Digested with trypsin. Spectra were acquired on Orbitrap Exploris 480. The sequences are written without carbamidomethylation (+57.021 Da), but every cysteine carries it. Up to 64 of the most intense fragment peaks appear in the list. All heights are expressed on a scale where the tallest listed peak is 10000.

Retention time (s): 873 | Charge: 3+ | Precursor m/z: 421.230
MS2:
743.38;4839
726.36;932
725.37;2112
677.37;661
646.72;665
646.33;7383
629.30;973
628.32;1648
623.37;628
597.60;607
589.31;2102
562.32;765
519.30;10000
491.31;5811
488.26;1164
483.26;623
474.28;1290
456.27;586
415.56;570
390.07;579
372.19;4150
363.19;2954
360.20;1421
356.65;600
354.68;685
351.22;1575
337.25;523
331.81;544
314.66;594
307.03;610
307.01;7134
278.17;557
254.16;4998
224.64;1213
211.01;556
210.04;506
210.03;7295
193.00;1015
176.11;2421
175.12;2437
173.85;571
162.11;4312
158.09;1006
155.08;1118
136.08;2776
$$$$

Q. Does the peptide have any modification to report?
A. No.

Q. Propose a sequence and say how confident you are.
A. RPPPAPGTQQGR
Match confidence: 0.99
Also possible: none

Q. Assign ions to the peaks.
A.
* 155.08 = int PG
* 158.09 = y(1)-NH3
* 175.12 = y(1)
* 176.11 = b(3)²⁺
* 224.64 = b(4)²⁺
* 254.16 = b(2)
* 314.66 = y(6)-H2O²⁺
* 351.22 = b(3)
* 360.20 = y(3)
* 363.19 = y(7)-H2O²⁺
* 372.19 = y(7)²⁺
* 488.26 = y(4)
* 491.31 = a(5)
* 519.30 = b(5)
* 589.31 = y(5)
* 628.32 = y(6)-H2O
* 629.30 = y(6)-NH3
* 646.33 = y(6)
* 725.37 = y(7)-H2O
* 726.36 = y(7)-NH3
* 743.38 = y(7)

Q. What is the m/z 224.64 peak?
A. The identity of the m/z 224.64 peak is b(4)²⁺: the first 4 residues (RPPP), charge 2+.

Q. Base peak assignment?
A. What appears at m/z 519.30 is b(5), namely the first 5 residues (RPPPA), charge 1+.

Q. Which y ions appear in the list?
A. y1, y3, y4, y5, y6 and y7.

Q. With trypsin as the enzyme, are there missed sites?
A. Count: 0.